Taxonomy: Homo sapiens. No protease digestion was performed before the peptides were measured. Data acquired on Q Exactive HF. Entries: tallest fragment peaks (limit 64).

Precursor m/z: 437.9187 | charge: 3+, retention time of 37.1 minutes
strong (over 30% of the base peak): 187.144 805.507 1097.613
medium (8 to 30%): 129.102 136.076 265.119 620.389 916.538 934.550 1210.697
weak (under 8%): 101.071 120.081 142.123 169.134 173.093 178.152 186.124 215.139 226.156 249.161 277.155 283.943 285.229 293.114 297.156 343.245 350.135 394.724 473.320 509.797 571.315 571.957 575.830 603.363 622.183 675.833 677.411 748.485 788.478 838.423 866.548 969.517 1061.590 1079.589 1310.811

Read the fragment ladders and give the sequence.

Converting the precursor at m/z 437.9187 (3+) to neutral mass gives 1310.734 Da.

The y-ion series, read from the C-terminus, with a start of 19.018 (water plus a proton):
y? 473.320: +454.302 = an open gap
y? 620.389: +147.069 = F
y? 748.485: +128.096 = K
y? 805.507: +57.022 = G
y? 934.550: +129.043 = E
y? 1097.613: +163.063 = Y
y? 1210.697: +113.084 = L/I
The whole peptide (MH+) lies 101.04 above the last y ion, matching T

Partial sequence: TLYEGKF[gap 454.302]. Read L as L or I.

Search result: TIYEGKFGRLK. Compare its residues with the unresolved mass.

- GRLK: calculated 454.302, observed 454.302
Total: 1310.735 Da calculated, 1310.734 Da from the precursor.

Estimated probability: 99%
Fragment matches:
473.320	y4
620.389	y5
748.485	y6
805.507	y7
934.550	y8
1097.613	y9
1210.697	y10
215.139	b2
129.102	y1-H2O
603.363	y5-NH3
788.478	y7-NH3
916.538	y8-H2O
187.144	a2
186.124	GK internal
249.161	IY-CO internal
265.119	YE-CO internal
277.155	IY internal
293.114	YE internal
350.135	YEG internal
120.081	F immonium
136.076	Y immonium